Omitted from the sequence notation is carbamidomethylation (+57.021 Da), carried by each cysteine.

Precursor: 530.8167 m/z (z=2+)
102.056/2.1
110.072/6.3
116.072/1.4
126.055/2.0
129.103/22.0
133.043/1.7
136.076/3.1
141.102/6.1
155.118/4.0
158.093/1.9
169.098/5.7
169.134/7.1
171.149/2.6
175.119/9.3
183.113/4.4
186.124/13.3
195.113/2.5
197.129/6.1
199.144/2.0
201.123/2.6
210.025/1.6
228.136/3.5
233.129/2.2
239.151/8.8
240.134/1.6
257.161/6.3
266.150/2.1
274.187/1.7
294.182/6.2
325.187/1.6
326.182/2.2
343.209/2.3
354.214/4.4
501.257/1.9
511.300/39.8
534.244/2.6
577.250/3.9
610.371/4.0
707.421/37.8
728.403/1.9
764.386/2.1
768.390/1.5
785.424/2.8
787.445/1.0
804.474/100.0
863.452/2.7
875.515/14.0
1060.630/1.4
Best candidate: GKAPPVPAPAR
Confidence: 0.99
Competing matches: none found
Mods: none | Formula: C48H81N15O12 | Theoretical neutral mass: 1059.6189 Da | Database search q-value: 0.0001 | Organism: Homo sapiens | Order not fixed by the main ion series: G1-K2, P7-A8, P9-A10
Peaks accounted for:
175.12	y1
343.21	y3
511.30	y5
610.37	y6
707.42	y7
804.47	y8
875.52	y9
186.12	b2
257.16	b3
354.21	b4
158.09	y1-NH3
326.18	y3-NH3
787.45	y8-NH3
169.10	b2-NH3
239.15	b3-H2O
240.13	b3-NH3
1060.63	prec
169.13	PV-CO internal
195.11	PP internal
197.13	PV internal
266.15	APP internal
294.18	PPV internal

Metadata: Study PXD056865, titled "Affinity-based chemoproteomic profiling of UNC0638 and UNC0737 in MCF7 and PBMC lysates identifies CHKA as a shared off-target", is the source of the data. The origin of the sample is Homo sapiens. Sample details: strain: MCF7; material: whole cell lysate; extract: affinity pull-down on immobilised UNC0965 (biotinylated UNC0638). The protease used was trypsin. For these measurements the instrument was Q Exactive. The peak lists were processed by MaxQuant, which moves fragments of known charge to their 1+ m/z.